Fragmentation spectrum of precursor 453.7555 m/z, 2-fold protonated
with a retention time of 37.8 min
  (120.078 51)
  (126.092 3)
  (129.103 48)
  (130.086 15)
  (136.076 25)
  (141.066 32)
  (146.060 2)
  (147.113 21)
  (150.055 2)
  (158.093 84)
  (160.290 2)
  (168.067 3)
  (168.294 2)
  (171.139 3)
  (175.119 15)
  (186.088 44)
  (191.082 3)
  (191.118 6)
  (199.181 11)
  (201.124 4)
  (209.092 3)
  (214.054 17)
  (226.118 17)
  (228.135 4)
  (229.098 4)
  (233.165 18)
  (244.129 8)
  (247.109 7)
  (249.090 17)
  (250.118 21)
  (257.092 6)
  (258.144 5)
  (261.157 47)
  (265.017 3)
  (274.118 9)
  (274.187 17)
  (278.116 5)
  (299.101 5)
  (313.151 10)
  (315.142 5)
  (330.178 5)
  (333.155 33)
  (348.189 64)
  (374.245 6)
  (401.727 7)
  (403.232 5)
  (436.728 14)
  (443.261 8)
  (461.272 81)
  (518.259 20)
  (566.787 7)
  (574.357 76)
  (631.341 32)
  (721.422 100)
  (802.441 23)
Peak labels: y1 +K at 147.113 | y2 +N at 261.157 | y3 +S at 348.189 | y4 +L at 461.272 | y5 +I at 574.357 | y6 +F at 721.422 | b2 +NA at 186.088 | b3 +F at 333.155 | y1-H2O at 129.103 | y1-NH3 at 130.086 | y2-NH3 at 244.129 | y3-H2O at 330.178 | y4-H2O at 443.261 | b3-H2O at 315.142 | a2 at 158.093 | int LS at 201.124 | int FIL at 374.245
Top candidate: NAFILSNK
Posterior probability: 99%
Modifications: none | Formula: C41H67N11O12 | Theoretical neutral mass: 905.4971 Da | Precursor mass error: -0.7 ppm | Matched intensity: 60% | Bond coverage: 6 of 7 | Measured neutral mass: 905.496 Da | Residues whose order the peaks leave open: N1-A2

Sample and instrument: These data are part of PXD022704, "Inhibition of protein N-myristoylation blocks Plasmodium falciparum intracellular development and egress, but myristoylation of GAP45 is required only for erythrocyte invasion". Sample: Plasmodium falciparum 3D7. Conditions of this sample: strain: 3D7; material: schizont-stage parasites (saponin-lysed infected erythrocytes); treatment: vehicle (DMSO); time: 11 hours labelling, 34 to 45 hours post-invasion; medium: RPMI 1640 with Albumax II; extract: YnMyr-labelled proteins, neutravidin enriched. The proteins underwent trypsin digestion. Source instrument: Q Exactive.